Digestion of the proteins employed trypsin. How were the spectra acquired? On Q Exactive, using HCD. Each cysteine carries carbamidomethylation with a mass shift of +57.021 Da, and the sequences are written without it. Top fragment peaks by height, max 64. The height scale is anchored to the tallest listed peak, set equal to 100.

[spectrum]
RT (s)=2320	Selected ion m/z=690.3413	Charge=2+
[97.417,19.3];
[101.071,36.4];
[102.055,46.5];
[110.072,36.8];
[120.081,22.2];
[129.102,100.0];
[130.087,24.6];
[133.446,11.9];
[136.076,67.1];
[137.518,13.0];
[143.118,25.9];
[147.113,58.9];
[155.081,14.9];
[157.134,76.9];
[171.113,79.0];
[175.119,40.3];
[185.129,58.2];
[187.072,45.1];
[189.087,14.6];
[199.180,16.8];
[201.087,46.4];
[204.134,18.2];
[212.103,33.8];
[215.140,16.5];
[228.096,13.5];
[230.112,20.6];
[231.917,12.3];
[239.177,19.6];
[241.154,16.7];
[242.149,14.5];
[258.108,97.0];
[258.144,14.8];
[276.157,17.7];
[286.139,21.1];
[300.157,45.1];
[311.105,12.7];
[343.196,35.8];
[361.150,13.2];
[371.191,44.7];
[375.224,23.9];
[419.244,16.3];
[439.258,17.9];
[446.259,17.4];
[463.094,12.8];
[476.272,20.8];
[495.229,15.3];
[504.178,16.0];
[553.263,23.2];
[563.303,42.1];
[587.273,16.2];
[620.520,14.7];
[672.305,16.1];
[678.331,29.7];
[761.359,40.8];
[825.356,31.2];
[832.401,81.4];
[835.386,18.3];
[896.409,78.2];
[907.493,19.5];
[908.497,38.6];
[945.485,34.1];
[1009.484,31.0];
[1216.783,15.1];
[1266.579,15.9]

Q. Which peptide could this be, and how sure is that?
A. LGEALAM(ox)DSTVEK (prob. 0.99)

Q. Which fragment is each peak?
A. 102.055 is imm E, 129.102 is y1-H2O, 130.087 is y1-NH3, 143.118 is a2, 147.113 is y1, 171.113 is b2, 258.108 is internal-GEA, 258.144 is y2-H2O, 276.157 is y2, 300.157 is b3, 343.196 is a4, 371.191 is b4, 375.224 is y3, 476.272 is y4, 563.303 is y5, 678.331 is y6, 825.356 is y7, 832.401 is y8-CH4SO, 896.409 is y8, 945.485 is y9-CH4SO, 1009.484 is y9, 1266.579 is y12

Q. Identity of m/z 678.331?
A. m/z: 678.331 | Ion: y6 | Description: the last 6 residues (DSTVEK), charge 1+

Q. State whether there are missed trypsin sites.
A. The peptide contains none.